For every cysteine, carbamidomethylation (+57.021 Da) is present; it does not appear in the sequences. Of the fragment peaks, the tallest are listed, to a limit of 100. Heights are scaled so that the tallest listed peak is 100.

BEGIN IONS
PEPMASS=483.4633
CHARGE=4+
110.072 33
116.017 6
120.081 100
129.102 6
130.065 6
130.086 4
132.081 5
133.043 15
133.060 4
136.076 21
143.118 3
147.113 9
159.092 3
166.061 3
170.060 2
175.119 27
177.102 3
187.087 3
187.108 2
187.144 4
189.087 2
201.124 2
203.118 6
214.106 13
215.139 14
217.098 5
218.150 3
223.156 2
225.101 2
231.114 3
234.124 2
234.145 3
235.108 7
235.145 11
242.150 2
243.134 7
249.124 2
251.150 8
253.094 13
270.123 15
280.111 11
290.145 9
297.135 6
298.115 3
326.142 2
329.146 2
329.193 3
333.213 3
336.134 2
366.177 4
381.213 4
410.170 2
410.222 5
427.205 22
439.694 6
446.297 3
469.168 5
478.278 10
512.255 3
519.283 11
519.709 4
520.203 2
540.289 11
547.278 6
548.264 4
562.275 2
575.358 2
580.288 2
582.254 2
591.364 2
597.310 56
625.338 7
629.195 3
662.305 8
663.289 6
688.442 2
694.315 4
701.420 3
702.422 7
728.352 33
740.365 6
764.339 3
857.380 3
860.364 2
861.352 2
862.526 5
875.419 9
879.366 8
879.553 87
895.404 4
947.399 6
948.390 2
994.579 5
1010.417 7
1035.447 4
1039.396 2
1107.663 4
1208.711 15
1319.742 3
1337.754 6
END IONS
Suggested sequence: QWIHDTDCFMGLHDR
Assignment confidence: very strong, 99%
Other contenders: n/a
Error: -0.5 ppm; Explained intensity: 51%; Backbone bonds with an ion: 8 of 14; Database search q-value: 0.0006; Observed mass: 1929.824 Da
Fragment annotation: y1+ 175.119, y2+ 290.145, y3+ 427.205, y3++ 214.106, y4+ 540.289, y5+ 597.310, y6+ 728.352, y7+ 875.419, y8+ 1035.447, y5-NH3+ 580.288, b2-H2O+ 297.135, b3-H2O+ 410.222, b4-H2O+ 547.278, b4-NH3+ 548.264, b5-H2O+ 662.305, b5-NH3+ 663.289, b6-NH3+ 764.339, b7-NH3+ 879.366, b7-H2O++ 439.694, b8-NH3+ 1039.396, b8-H2O++ 519.709, b8-NH3++ 520.203, int IH-CO 223.156, int IH 251.150, int HD 253.094, int IHD 366.177, int HDTD 469.168, imm(H) 110.072, imm(F) 120.081, imm(C(cam)) 133.043, imm(W) 159.092

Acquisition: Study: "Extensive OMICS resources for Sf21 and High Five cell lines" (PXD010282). Species listed for the study: Spodoptera frugiperda and Trichoplusia ni. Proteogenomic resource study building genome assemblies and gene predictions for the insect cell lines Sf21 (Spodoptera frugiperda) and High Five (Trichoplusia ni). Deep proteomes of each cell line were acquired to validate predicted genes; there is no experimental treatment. Sample details: strain: Sf21; material: cells; extract: tryptic peptides, high pH reversed-phase prefractionated; method: MaxQuant Andromeda peak list, HCD FTMS. enzyme=trypsin. Processing: isotope clusters collapsed and converted to charge 1; other peaks left as measured.